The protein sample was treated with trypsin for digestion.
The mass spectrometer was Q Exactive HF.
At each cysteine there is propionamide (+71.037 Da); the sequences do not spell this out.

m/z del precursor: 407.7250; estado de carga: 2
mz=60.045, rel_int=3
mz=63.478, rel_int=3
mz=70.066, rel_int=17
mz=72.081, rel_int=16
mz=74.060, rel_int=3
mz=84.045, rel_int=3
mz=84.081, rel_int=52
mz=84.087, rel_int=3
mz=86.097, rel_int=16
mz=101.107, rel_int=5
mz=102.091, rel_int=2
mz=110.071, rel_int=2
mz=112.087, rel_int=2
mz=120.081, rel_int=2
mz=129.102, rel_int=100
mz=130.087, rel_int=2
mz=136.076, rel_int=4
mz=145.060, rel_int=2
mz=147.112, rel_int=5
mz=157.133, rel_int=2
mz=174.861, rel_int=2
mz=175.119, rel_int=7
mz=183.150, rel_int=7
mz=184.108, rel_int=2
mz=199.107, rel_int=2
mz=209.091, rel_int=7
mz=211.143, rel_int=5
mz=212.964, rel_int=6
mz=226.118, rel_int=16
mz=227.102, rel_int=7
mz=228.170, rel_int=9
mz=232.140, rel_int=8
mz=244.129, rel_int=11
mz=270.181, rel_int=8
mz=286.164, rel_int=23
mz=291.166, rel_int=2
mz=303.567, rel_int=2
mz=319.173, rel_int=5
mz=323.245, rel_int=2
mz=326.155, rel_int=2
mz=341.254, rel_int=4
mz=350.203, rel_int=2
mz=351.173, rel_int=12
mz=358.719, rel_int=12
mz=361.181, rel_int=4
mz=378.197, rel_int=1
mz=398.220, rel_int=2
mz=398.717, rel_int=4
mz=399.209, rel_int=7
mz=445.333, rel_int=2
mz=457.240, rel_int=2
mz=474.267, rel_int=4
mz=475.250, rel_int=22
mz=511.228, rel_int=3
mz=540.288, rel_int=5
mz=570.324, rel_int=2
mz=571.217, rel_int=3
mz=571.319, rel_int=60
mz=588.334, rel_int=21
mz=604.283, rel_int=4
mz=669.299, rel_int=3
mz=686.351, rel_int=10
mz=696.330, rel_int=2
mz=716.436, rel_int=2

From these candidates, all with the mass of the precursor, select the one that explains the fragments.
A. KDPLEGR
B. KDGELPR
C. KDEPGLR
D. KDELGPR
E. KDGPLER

Option A, KDPLEGR. Matched fragment ions of the b and y series: 8 for A, 5 for B, 5 for C, 5 for D and 5 for E.

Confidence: 99%
Fragment matches:
70.066: imm. P
84.045: imm. E-18
84.081: imm. K-17
86.097: imm. L/I
101.107: a1
112.087: imm. R-17
175.119: y1
226.118: b2-18
227.102: b2-17
232.140: y2
244.129: b2
286.164: y5^2+
361.181: y3
398.717: p-18^2+
399.209: p-17^2+
457.240: y4-17
474.267: y4
571.319: y5
686.351: y6